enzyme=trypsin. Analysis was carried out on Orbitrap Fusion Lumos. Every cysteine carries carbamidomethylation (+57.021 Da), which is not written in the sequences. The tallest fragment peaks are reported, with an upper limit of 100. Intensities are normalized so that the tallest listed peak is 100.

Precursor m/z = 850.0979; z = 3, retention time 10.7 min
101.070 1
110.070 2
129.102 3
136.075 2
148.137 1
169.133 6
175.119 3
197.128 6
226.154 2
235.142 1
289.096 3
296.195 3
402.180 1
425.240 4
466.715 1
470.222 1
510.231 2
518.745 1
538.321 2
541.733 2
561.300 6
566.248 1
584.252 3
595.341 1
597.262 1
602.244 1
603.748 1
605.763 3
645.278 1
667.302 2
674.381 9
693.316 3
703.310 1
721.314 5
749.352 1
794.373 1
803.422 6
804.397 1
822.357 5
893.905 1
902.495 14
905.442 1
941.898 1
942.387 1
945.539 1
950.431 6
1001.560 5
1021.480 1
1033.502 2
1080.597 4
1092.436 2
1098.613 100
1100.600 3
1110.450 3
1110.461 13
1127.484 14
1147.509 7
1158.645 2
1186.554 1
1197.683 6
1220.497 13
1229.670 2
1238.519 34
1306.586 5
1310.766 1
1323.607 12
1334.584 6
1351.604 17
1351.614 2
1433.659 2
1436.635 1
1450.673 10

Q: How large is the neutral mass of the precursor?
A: 2547.272 Da, i.e. (m/z − 1.00728) × 3.

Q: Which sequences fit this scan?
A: KPEDNHTQCQLVPVVEIGISER
Estimated probability: 99%
Competing matches: none close

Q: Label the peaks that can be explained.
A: immonium Q at 101.070, immonium H at 110.070, int. VP-CO at 169.133, y1+ at 175.119, int. VP at 197.128, b2+ at 226.154, int. QC at 289.096, int. VPV at 296.195, int. CQL at 402.180, int. PVVE at 425.240, b8-H2O++ at 466.715, b4+ at 470.222, int. PVVEI at 538.321, y5+ at 561.300, int. PVVEIG at 595.341, b11-H2O++ at 667.302, y6+ at 674.381, b6-H2O+ at 703.310, y7+ at 803.422, y8+ at 902.495, b8+ at 950.431, y9+ at 1001.560, y10-H2O+ at 1080.597, y10+ at 1098.613, b9+ at 1110.461, y11+ at 1197.683, b10+ at 1238.519, y12+ at 1310.766, a11+ at 1323.607, b11-NH3+ at 1334.584, b11+ at 1351.604, b12+ at 1450.673

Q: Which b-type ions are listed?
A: b2, b4, b8, b9, b10, b11 and b12.

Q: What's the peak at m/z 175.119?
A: m/z 175.119 = y1+; the last residue (R), charge 1+.

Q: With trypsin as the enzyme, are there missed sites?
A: Zero missed sites.